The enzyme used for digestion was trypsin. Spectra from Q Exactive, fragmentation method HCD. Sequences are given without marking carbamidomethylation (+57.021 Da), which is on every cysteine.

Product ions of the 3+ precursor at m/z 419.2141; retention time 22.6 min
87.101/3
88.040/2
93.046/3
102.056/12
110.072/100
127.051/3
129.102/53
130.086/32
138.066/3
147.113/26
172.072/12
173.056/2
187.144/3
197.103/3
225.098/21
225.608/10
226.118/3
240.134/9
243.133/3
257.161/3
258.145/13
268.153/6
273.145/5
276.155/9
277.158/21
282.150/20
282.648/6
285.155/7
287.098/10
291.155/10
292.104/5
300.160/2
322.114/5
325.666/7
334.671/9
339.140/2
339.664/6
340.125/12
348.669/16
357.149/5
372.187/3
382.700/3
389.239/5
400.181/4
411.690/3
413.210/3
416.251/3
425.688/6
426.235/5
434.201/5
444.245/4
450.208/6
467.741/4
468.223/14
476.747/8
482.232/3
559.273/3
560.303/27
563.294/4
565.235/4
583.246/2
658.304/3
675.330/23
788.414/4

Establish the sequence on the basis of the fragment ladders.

The precursor m/z of 419.2141 at charge 3+ translates to a neutral mass of 1254.620 Da.

Reading the y ions from the C-terminus, with water plus a proton (19.018) as the start:
y1 147.113: +128.095 = K
y2 276.155: +129.042 = E
y3 389.239: +113.084 = L/I
y5 560.303: +171.064 = possibly G + N (order not shown)
y6 675.330: +115.027 = tentatively D
y7 788.414: +113.084 = L/I
From the last y ion to the whole peptide (MH+): 467.21 = an unread stretch

The b series goes from the N-terminus, and its starting value is a proton (1.007):
b2 225.098: +224.091 = possibly H + S (order not shown)
b3 340.125: +115.027 = D
b4 468.223: +128.098 = K

These steps get as far as <gap 224.091>DKL<gap 115.027><gap 171.064>LEK, leaving the gaps open. L stands for leucine or isoleucine, which have the same mass.

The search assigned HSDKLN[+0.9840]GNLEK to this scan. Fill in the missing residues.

HS accounts for the 224.091 gap (calc. 224.091).
N[+0.9840] accounts for the 115.027 gap (calc. 115.027).
GN accounts for the 171.064 gap (calc. 171.064).
Calculated mass 1254.620 Da; observed 1254.620 Da.

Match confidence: 0.99
Peak labels: 110.072 = immonium H | 129.102 = y1-H2O | 130.086 = y1-NH3 | 560.303 = y5 | 147.113 = y1 | 675.330 = y6 | 225.098 = b2 | 282.150 = b5-H2O++ | 348.669 = b6++ | 468.223 = b4 | 258.145 = y2-H2O | 340.125 = b3 | 102.056 = immonium E | 172.072 = int GN | 291.155 = b5++ | 225.608 = b4-H2O++ | 287.098 = int N[+0.9840]GN | 276.155 = y2 | 285.155 = int GNL | 425.688 = b8-NH3++ | 339.664 = b6-H2O++ | 450.208 = b4-H2O | 434.201 = b8++ | 389.239 = y3 | 322.114 = b3-H2O | 444.245 = int SDKL | 563.294 = b5-H2O | 788.414 = y7 | 400.181 = int LN[+0.9840]GN | 243.133 = int LE | 413.210 = prec-H2O+++ | 482.232 = b9-NH3++ | 197.103 = a2 | 658.304 = y6-NH3 | 88.040 = immonium D | 173.056 = int N[+0.9840]G